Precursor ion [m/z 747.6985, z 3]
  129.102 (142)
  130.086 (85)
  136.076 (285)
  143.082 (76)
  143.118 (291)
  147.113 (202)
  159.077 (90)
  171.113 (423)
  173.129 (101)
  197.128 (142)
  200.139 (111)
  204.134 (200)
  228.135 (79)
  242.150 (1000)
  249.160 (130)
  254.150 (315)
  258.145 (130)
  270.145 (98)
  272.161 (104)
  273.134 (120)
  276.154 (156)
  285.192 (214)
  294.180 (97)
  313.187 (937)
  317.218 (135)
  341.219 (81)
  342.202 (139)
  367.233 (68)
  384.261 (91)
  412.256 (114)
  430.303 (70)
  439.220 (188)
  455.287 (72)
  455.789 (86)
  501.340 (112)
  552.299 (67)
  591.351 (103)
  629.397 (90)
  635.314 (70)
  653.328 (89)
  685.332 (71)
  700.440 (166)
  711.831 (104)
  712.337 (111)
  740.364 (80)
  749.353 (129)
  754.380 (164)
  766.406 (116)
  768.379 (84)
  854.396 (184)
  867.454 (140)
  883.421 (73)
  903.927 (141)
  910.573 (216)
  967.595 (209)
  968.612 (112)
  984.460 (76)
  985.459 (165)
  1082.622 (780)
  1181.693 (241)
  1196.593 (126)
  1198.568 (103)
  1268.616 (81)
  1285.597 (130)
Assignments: 147.113 -> y1 | 276.154 -> y2 | 439.220 -> y3 | 552.299 -> y4 | 754.380 -> y6 | 883.421 -> y7 | 984.460 -> y8 | 1198.568 -> y10 | 1285.597 -> y11 | 711.831 -> y12^2 | 768.379 -> y13^2 | 854.396 -> y15^2 | 903.927 -> y16^2 | 985.459 -> y17^2 | 159.077 -> b2 | 272.161 -> b3 | 129.102 -> y1-H2O | 130.086 -> y1-NH3 | 258.145 -> y2-H2O | 254.150 -> b3-H2O | 136.076 -> immonium Y | 712.337 -> y12^2 isotope
Plausible peptides: {"ASLYVGDLHSDVTEAMLYEK": 0.99}
Elemental formula: C99H153N23O34S
Precursor mass error: +2.9 ppm
Share of listed intensity explained: 28%
Backbone bonds with an ion: 15 of 19
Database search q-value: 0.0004
Observed mass: 2240.074 Da
Residues whose order the peaks leave open: A1-S2, G6-D7, D11-V12, A15-M16

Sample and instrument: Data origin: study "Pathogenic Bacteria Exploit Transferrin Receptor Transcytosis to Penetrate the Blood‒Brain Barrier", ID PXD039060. Source organism: Homo sapiens. Proteins were proteolysed with trypsin. Tandem mass spectra were obtained on Q Exactive HF by means of HCD fragmentation.